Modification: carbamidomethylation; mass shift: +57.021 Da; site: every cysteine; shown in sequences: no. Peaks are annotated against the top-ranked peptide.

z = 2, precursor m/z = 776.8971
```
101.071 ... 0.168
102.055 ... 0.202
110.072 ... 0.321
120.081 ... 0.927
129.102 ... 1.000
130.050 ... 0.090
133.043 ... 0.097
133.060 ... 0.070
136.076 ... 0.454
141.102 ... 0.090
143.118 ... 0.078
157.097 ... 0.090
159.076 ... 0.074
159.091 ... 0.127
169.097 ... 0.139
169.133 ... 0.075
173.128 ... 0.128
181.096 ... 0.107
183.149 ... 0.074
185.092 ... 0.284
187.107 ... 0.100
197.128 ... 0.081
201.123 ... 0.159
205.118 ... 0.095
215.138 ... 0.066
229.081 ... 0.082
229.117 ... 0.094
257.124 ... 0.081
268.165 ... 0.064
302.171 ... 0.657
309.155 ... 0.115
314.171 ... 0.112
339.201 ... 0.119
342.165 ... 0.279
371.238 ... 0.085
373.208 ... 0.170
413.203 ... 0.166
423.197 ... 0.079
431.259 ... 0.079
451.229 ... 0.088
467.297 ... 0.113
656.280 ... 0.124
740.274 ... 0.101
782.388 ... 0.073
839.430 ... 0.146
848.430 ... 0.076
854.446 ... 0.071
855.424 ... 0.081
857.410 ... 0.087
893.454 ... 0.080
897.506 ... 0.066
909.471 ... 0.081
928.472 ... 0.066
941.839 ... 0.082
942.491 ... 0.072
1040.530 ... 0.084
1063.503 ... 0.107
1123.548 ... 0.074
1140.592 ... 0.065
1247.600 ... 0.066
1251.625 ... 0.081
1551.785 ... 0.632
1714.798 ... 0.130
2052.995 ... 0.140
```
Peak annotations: 102.055 = immonium E; 187.107 = y2-H2O; 205.118 = y2; 229.081 = b2; 268.165 = int PAV; 302.171 = y3; 314.171 = a3; 339.201 = int PAVA; 342.165 = b3; 373.208 = y4; 413.203 = b4; 656.280 = b6; 897.506 = y9; 1063.503 = b10-H2O; 1123.548 = y11-NH3; 1140.592 = y11; 1251.625 = b12
Candidate sequences:
#1 (ac)-ADLANEEKPAVAPSV | high, 99%
Elemental formula: C67H109N17O25; Monoisotopic mass: 1551.7781 Da; Mass error: +1.0 ppm; Explained intensity: 25%; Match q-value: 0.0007; Neutral mass: 1551.780 Da; Order not shown by the fragments: A1-D2, N5-E6, E7-V11, S14-V15

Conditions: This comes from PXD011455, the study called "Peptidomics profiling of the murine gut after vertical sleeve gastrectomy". Sample organism: Mus musculus. Keep in mind that nobody digested this sample with a protease before measuring it. The instrument in this experiment was Q Exactive.